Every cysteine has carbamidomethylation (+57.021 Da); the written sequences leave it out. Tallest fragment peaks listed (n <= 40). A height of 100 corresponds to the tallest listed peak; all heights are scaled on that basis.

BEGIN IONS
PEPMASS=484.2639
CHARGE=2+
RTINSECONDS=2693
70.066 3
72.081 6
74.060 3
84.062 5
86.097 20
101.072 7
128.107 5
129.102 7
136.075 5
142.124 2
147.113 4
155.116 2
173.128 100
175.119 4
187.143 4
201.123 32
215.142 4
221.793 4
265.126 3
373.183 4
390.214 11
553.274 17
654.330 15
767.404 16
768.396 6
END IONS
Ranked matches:
1) TVLTYGTGR, 99%
Modifications: none | Formula: C42H70N12O14 | Precursor error: -0.2 ppm | Bond coverage: 5 of 8 | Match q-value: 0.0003 | Measured neutral mass: 966.513 Da | Stretches of unproven order: T1-V2, G6-G8
Peak assignments: y1 175.12, y4 390.21, y5 553.27, y6 654.33, y7 767.40, b2 201.12, y4-NH3 373.18, a1 74.06, a2 173.13, Imm-V 72.08, Imm-L/I 86.10, Imm-Y 136.08

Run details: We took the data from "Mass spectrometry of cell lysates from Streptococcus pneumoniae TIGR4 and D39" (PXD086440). Organisms in this study: Streptococcus pneumoniae TIGR4 and Streptococcus pneumoniae D39. Protein digestion was performed with trypsin. The mass spectrometer used for acquisition was Q Exactive HF.